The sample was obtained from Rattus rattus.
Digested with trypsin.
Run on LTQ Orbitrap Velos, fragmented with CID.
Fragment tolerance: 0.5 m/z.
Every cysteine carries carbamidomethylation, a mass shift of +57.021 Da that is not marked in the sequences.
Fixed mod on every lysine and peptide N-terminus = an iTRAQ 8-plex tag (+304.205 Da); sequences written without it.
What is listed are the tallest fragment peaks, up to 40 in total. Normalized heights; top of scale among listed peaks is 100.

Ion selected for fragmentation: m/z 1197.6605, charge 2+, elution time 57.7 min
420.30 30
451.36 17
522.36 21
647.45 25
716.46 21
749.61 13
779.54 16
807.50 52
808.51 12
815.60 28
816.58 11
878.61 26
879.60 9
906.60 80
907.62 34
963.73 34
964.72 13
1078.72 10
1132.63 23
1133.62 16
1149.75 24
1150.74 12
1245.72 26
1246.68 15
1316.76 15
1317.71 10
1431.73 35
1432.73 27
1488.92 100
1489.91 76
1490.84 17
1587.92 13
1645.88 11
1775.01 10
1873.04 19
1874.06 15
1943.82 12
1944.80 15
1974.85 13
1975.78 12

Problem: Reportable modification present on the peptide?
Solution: No, nothing to report.

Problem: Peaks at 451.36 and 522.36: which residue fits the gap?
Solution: Here the gap is 71.00, a match for alanine (A) with its residue mass of 71.04.

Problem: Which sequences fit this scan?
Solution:
1. DLNCVPEIADTLGAVAK - firm, 99%

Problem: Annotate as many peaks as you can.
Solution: 451.36 y1; 522.36 y2; 749.61 y5; 963.73 y7; 1078.72 y8; 1149.75 y9; 1488.92 y12; 1587.92 y13; 420.30 b1; 647.45 b3; 807.50 b4; 906.60 b5; 1132.63 b7; 1245.72 b8; 1316.76 b9; 1431.73 b10; 1645.88 b12; 1873.04 b15; 779.54 a4; 878.61 a5; 808.51 b4 13C; 907.62 b5 13C; 964.72 y7 13C; 1133.62 b7 13C; 1150.74 y9 13C; 1246.68 b8 13C; 1317.71 b9 13C; 1432.73 b10 13C; 1489.91 y12 13C; 1874.06 b15 13C

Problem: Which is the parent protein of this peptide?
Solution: Protein arginine N-methyltransferase 5 (Prmt5, A6KGU5, Rattus norvegicus), residues 19 to 35 (shared; other genes: 1).

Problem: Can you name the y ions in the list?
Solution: y1, y2, y5, y7, y8, y9, y12 and y13.